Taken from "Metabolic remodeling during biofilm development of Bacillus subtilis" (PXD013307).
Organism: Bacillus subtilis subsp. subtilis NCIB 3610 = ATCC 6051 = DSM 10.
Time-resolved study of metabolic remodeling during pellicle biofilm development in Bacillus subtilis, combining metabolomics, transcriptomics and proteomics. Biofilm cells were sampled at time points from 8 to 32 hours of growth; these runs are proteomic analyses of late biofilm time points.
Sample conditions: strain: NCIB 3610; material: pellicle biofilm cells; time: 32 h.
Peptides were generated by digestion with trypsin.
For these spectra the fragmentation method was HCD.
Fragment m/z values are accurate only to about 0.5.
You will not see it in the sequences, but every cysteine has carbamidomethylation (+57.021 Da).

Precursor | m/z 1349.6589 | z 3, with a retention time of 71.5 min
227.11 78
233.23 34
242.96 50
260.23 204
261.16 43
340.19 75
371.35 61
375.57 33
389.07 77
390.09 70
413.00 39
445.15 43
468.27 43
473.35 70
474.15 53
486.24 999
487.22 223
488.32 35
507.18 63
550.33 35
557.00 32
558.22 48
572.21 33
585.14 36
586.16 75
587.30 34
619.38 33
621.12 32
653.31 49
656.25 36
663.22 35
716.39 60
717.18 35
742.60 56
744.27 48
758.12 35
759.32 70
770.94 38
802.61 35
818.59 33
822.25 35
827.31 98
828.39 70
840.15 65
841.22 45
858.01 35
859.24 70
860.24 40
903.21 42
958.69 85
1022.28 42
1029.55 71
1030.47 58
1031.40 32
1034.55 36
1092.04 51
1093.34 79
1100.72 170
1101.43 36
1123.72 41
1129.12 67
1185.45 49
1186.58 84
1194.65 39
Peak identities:
y2+: 260.23
y3+: 389.07
y4+: 486.24
y5+: 585.14
y6+: 656.25
y8+: 827.31
y9+: 958.69
y10+: 1029.55
y12+: 1185.45
b5+: 586.16
b8+: 859.24
b9+: 1022.28
b10+: 1093.34
b20++: 1100.72
y4+ isotope: 487.22
b5+ isotope: 587.30
b8+ isotope: 860.24
y10+ isotope: 1030.47
Proposed sequence: LPFDIGDTYAFGDGLNDLQM(ox)IEYVGTGVAMGNAVPELK 0.90
Elemental formula: C181H276N42O59S2
Calculated mass: 4045.9329 Da
Precursor error: +5.4 ppm
Explained intensity: 53%
Backbone bonds with an ion: 14 of 37
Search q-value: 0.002
Protein: Putative phosphatase YkrA (ykrA, Q45494)
Residues: 194-231
Taxon: Bacillus subtilis
Precursor neutral mass: 4045.955 Da